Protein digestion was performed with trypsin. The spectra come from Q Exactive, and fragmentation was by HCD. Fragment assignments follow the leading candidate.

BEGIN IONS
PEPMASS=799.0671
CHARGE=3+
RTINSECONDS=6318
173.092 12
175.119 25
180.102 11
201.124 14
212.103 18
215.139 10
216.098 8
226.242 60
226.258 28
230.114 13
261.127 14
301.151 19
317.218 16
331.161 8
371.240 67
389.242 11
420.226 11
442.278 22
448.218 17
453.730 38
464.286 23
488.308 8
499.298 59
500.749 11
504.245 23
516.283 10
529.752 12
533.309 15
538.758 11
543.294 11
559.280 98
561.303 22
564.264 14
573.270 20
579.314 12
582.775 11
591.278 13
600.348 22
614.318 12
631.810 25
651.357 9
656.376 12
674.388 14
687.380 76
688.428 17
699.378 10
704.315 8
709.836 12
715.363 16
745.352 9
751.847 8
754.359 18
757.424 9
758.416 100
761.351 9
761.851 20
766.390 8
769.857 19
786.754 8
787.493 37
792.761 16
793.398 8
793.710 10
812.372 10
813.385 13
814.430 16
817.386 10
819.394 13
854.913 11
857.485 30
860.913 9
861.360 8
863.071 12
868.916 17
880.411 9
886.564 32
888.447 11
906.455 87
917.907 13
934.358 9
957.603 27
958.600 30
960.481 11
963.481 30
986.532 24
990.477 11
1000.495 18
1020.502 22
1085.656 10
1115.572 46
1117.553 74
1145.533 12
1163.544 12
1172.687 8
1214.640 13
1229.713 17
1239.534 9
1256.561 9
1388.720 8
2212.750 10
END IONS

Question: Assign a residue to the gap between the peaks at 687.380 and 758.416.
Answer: The gap equals 71.036 and corresponds to alanine (A), which has a residue mass of 71.037.

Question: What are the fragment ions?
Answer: 175.12 is y1+ +R; 442.28 is y4+ +PGI; 499.30 is y5+ +G; 600.35 is y6+ +T; 687.38 is y7+ +S; 758.42 is y8+ +A; 857.49 is y9+ +V; 986.53 is y10+ +E; 1115.57 is y11+ +E; 1214.64 is y12+ +V; 261.13 is b2+ +IM[+15.9949]; 817.39 is b7-H2O+; 1117.55 is b11-CH4SO+; 1163.54 is b11-H2O+; 793.40 is parent-NH3+++; 212.10 is internal GPG

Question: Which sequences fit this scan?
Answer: IM[+15.9949]TLSSWATSSVEEVASTGPGIR 99%

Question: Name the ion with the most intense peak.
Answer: Assignment for m/z 758.416: y8+, i.e. the last 8 residues (ASTGPGIR), charge 1+.

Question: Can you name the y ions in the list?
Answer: y1, y4, y5, y6, y7, y8, y9, y10, y11 and y12.